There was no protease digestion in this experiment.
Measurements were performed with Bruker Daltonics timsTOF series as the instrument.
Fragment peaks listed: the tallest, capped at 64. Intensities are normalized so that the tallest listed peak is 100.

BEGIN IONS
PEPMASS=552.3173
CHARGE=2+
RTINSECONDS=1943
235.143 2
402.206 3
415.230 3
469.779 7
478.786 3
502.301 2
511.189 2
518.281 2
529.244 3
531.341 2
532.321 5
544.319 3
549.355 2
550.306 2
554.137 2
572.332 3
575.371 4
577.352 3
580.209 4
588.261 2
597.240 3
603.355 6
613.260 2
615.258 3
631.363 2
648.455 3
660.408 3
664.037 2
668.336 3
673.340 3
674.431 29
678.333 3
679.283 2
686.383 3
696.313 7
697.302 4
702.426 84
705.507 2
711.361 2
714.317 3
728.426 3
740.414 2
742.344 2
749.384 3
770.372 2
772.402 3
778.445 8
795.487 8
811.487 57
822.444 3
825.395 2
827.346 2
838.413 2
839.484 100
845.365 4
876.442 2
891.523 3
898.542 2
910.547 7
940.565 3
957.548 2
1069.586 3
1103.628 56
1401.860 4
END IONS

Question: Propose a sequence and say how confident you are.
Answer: YVIRAVHVF 99%

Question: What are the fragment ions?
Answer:
402.21,y3 +HVF
728.43,y6 +RAV
940.57,y8 +VI
532.32,b4
603.36,b5 +A
702.43,b6 +V
839.48,b7 +H
469.78,b8++ +V
235.14,a2
575.37,a5
674.43,a6
811.49,a7
1103.63,parent

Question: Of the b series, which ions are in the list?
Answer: b4, b5, b6, b7 and b8.

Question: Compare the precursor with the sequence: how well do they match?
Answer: The calculated m/z is 552.3217, so the error is -7.9 ppm.

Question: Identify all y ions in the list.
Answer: y3, y6 and y8.

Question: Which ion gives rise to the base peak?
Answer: m/z: 839.484 | Ion: b7 | Description: the first 7 residues (YVIRAVH), charge 1+